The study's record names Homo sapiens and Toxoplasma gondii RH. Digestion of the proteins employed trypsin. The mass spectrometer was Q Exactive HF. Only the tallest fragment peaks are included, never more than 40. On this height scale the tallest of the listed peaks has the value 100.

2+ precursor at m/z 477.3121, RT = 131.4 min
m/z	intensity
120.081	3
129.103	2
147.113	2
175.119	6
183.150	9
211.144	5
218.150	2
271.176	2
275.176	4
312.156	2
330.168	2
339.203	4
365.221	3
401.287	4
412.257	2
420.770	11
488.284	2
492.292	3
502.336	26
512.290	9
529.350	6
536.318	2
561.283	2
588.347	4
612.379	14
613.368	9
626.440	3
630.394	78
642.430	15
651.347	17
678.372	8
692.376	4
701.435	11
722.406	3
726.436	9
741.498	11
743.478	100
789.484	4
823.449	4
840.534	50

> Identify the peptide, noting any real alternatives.
* LPLQTILR (prob. 0.98)

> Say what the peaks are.
y6 (743.478) | y5 (630.394) | y7 (840.534) | y4 (502.336) | y5-H2O (612.379) | y7++ (420.770) | a2 (183.150) | y5-NH3 (613.368) | y1 (175.119) | b2 (211.144) | internal-PLQ (339.203) | y3 (401.287) | y7-NH3++ (412.257) | y2-NH3 (271.176)

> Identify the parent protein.
High-temperature-induced dauer-formation protein (BN1205_061890, B9Q786, Toxoplasma gondii), residues 828 to 835; it is shared, with other genes numbering 1.

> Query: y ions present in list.
y1, y3, y4, y5, y6 and y7.

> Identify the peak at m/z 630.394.
The signal at m/z 630.394 is annotated y5: the last 5 residues (QTILR), charge 1+.

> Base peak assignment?
At m/z 743.478 the ion is y6, which denotes the last 6 residues (LQTILR), charge 1+.